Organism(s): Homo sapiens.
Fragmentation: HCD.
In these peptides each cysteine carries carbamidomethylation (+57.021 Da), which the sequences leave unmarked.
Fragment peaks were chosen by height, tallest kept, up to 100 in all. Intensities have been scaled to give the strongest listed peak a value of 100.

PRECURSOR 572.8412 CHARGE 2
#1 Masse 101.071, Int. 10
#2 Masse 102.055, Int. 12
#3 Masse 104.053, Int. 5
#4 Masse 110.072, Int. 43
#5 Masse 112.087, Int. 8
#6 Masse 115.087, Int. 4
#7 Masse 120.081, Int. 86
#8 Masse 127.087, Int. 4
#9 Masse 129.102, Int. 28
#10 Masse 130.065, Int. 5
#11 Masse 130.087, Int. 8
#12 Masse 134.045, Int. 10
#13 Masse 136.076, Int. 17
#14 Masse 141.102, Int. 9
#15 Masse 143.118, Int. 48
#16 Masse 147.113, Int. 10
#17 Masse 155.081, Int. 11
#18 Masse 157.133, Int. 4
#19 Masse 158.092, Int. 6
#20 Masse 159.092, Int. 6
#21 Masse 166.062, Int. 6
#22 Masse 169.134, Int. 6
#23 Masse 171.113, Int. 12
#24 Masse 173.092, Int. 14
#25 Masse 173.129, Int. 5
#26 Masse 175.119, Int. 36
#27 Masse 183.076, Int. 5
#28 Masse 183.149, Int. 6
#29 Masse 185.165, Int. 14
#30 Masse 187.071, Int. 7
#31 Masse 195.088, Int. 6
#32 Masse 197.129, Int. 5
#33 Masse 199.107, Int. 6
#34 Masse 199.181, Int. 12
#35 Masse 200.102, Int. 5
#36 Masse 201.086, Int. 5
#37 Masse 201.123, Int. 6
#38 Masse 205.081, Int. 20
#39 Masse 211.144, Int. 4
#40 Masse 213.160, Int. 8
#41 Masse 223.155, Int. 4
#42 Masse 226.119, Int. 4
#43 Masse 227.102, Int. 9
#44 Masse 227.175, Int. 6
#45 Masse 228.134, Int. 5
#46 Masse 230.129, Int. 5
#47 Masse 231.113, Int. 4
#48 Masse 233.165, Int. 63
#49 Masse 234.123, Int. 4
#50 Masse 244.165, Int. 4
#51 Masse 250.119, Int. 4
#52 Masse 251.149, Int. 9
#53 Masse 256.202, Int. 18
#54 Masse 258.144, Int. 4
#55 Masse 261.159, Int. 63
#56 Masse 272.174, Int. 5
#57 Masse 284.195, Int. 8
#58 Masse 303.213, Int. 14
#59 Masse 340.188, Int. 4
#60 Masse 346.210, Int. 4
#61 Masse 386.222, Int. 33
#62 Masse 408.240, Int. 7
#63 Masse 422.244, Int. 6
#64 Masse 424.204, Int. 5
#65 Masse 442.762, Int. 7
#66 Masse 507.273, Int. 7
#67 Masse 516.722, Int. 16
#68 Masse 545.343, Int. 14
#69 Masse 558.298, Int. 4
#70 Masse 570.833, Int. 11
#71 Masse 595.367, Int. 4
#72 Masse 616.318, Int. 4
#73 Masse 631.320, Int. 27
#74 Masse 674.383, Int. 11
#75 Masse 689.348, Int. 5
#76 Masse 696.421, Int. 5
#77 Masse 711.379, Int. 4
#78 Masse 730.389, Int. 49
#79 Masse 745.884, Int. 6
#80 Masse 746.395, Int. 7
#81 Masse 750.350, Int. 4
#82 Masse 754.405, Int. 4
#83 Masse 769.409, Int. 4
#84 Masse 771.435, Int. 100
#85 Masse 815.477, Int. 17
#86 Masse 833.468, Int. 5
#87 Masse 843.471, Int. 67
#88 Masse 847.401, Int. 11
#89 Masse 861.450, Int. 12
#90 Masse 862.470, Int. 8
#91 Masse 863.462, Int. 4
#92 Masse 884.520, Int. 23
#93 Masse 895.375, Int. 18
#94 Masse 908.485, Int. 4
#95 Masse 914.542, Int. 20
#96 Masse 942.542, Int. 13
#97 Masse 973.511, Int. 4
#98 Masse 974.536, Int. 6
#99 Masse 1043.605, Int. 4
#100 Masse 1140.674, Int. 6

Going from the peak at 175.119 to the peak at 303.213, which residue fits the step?
A residue mass of 128.095, that of lysine (K), matches the observed gap of 128.094.

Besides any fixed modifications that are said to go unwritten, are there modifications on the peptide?
Modifications to report: none.

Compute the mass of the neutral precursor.
1143.668 Da = 2 × (m/z − 1.00728).

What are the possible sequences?
- FLLPELEKR (prob. 0.99)

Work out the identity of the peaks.
175.12 y1, 303.21 y2, 545.34 y4, 674.38 y5, 771.44 y6, 386.22 y6++, 884.52 y7, 442.76 y7++, 261.16 b2, 158.09 y1-NH3, 754.41 y6-NH3, 233.17 a2, 340.19 int(LPE), 102.06 imm(E), 112.09 imm(R-NH3), 120.08 imm(F)

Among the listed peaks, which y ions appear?
y1, y2, y4, y5, y6 and y7.

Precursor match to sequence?
The expected m/z is 572.8399, making the error +2.3 ppm.

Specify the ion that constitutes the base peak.
m/z 771.435: y6, the last 6 residues (PELEKR), charge 1+.